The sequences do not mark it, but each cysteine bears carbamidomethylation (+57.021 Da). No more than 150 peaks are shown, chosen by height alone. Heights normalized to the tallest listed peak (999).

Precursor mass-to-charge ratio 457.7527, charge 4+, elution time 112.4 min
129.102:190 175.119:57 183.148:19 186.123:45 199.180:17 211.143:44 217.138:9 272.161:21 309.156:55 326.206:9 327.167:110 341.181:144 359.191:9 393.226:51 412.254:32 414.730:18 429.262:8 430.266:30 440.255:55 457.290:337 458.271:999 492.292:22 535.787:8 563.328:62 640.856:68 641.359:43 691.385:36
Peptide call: QSFGKPLIEHQAVAFR
Reliability: secure
Modifications: none | Formula: C84H130N24O22 | Precursor mass error: +1.4 ppm | Matched intensity: 15% | Backbone bonds with an ion: 8 of 15 | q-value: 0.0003 | From protein: 3-sulfinopropanoyl-CoA desulfinase (acd, Q88KS3) | Taxon: Pseudomonas putida | Observed mass: 1826.982 Da
Interpreted peaks: y1 175.12, y3 393.23, y7^2 414.73, y4 492.29, y9^2 535.79, y5 563.33, y11^2 640.86, y11^2 M+1 641.36, y6 691.39

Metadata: In terms of species, the sample is from Pseudomonas putida KT2440. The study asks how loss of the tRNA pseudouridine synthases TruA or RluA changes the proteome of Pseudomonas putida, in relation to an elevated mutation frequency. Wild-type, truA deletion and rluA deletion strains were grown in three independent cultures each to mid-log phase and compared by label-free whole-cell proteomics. The sample: strain: PaW85 (KT2440 isogenic); material: whole cells; genotype: truA deletion; medium: M9 glucose + casamino acids; time: mid-log phase. For digestion, trypsin was used. The instrument in this experiment was LTQ Orbitrap XL.